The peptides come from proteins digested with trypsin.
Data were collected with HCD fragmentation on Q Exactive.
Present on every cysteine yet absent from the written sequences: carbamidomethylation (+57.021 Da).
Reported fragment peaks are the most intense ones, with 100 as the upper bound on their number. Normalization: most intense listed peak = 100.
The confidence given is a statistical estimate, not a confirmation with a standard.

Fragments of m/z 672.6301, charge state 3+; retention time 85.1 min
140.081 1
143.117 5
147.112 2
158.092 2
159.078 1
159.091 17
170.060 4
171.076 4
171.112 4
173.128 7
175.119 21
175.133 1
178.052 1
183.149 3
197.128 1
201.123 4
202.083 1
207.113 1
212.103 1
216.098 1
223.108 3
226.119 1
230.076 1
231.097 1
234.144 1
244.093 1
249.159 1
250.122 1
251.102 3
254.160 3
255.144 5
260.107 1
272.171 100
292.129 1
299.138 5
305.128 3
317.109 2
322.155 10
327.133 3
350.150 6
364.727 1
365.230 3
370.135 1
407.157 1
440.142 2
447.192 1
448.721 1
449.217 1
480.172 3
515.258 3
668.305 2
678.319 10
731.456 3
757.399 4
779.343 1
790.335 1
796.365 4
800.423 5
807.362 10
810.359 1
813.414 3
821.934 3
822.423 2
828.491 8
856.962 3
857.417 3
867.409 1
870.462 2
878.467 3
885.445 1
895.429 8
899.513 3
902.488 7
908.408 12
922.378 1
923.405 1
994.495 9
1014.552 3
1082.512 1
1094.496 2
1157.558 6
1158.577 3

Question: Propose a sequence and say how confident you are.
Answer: VAYSNDSANWTEYQDPR
Probability correct: 99%
Next best: -

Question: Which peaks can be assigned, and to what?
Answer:
- a2+, 143.117
- y1-NH3+, 158.092
- internal SA, 159.078
- imm W, 159.091
- b2+, 171.112
- y1+, 175.119
- internal SN, 202.083
- internal QD-CO, 216.098
- internal YS-CO, 223.108
- internal ND, 230.076
- internal TE, 231.097
- internal QD, 244.093
- internal YS, 251.102
- y2-H2O+, 254.160
- y2-NH3+, 255.144
- y2+, 272.171
- internal YQ, 292.129
- internal SND, 317.109
- internal YQD, 407.157
- internal YSND, 480.172
- y4+, 515.258
- y5+, 678.319
- b8-H2O+, 790.335
- y6+, 807.362
- y7+, 908.408
- b9+, 922.378
- y8+, 1094.496

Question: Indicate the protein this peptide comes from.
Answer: Lactadherin (MFGE8, Q08431), residues 321 to 337.

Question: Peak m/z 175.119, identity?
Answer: m/z 175.119 is y1+: the last residue (R), charge 1+.

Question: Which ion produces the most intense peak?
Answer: Identity of m/z 272.171: y2+ - the last 2 residues (PR), charge 1+.